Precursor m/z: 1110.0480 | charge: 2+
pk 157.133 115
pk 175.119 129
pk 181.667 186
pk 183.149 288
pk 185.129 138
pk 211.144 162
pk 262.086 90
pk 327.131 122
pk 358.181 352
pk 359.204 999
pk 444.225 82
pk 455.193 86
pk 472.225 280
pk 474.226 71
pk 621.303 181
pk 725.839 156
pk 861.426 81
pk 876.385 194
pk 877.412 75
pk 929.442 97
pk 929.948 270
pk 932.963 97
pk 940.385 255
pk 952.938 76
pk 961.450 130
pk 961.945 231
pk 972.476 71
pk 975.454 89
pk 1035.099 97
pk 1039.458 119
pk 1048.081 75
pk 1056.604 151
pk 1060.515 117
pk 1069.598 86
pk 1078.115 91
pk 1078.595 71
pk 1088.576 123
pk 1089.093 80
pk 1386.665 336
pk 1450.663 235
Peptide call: ALLPIM[Oxidation]NPGGSIVGM[Oxidation]DFDPSR
Match confidence: probable
Modified residues: oxidation on M6 and oxidation on M15; Formula: C96H155N25O31S2; Calculated mass: 2218.0762 Da; Precursor mass error: +2.4 ppm; Matched intensity: 63%; Bond coverage: 9 of 20; From protein: Enoyl-[acyl-carrier-protein] reductase [NADH] (inhA, P9WGR1); Residues: 133-153; Taxon: Mycobacterium tuberculosis; Measured neutral mass: 2218.081 Da
Annotation:
157.133  a2
175.119  y1
185.129  b2
358.181  internal-PIM[Oxidation]
359.204  y3
472.225  internal-PIM[Oxidation]N
474.226  y4
621.303  y5
725.839  y14(2+)
876.385  y8-64
929.442  y18-64(2+)
940.385  y8
952.938  y18-17(2+)
961.450  y18(2+)
961.945  y18(2+) 13C
975.454  y9-64
1039.458  y9
1386.665  y14-64
1450.663  y14

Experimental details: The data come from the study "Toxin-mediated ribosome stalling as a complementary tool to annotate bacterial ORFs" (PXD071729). Species of origin: Mycobacterium tuberculosis H37Rv. enzyme=trypsin. The mass spectrometer was Orbitrap Eclipse.